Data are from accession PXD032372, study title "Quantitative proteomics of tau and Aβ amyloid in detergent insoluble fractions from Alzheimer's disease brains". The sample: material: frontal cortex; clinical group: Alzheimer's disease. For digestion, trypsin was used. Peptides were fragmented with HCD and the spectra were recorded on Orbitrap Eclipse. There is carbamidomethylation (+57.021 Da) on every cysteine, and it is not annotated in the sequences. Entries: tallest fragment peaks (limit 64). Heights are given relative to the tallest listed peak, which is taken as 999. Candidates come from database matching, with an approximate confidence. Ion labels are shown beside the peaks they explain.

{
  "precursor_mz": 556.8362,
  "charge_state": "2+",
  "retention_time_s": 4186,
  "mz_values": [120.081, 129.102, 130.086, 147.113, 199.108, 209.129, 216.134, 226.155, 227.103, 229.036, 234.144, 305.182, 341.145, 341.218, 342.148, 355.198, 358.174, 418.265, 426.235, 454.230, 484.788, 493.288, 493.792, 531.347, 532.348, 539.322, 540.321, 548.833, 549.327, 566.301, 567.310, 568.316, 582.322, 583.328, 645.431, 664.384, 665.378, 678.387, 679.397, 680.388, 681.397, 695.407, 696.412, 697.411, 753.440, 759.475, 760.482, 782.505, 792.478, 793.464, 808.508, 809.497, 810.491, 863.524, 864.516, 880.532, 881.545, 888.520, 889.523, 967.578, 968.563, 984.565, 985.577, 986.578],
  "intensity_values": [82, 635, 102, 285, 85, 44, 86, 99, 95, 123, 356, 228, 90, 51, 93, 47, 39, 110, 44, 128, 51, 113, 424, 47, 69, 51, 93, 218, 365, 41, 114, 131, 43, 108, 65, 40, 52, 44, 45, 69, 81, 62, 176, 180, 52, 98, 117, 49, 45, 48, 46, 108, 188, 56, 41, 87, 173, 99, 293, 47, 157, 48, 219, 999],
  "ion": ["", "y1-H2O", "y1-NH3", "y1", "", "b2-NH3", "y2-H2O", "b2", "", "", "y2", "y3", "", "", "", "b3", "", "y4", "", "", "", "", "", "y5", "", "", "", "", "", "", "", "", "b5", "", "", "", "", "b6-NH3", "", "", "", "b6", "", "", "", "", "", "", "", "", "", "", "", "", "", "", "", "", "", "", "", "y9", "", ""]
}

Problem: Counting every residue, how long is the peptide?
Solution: A total of 10 residues.

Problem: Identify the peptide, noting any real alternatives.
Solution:
  KPENLLLASK (prob. 99%)

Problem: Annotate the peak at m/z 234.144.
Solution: The signal at m/z 234.144 is annotated y2: the last 2 residues (SK), charge 1+.